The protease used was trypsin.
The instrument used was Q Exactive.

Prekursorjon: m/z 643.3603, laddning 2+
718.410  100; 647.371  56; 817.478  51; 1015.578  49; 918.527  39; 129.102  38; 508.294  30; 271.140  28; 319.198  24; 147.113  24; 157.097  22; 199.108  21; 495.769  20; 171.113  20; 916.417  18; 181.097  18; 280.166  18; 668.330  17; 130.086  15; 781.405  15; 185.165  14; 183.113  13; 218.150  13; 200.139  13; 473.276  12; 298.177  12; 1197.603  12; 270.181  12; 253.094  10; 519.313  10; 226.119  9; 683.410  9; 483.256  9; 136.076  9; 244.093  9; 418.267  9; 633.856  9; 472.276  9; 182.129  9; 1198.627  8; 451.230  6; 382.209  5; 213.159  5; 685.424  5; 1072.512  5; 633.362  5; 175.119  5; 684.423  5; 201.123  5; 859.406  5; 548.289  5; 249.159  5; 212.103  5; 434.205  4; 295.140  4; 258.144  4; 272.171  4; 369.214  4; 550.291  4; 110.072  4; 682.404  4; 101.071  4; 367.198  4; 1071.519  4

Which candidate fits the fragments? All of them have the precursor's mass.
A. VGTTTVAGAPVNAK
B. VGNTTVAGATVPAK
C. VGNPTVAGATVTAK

Answer: C (VGNPTVAGATVTAK). Matching b and y ions: 4 for A, 6 for B and 13 for C.

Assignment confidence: almost certain, 99%
Ion assignments:
- 147.113: y1
- 218.150: y2
- 319.198: y3
- 418.267: y4
- 519.313: y5
- 647.371: y7
- 718.410: y8
- 817.478: y9
- 918.527: y10
- 1015.578: y11
- 508.294: y11²⁺
- 157.097: b2
- 271.140: b3
- 130.086: y1-NH3
- 200.139: y2-H2O
- 201.123: y2-NH3
- 451.230: b5-H2O
- 129.102: a2
- 171.113: internal VA
- 181.097: internal PT-H2O
- 199.108: internal PT
- 212.103: internal NP
- 280.166: internal PTV-H2O
- 298.177: internal PTV
- 369.214: internal PTVA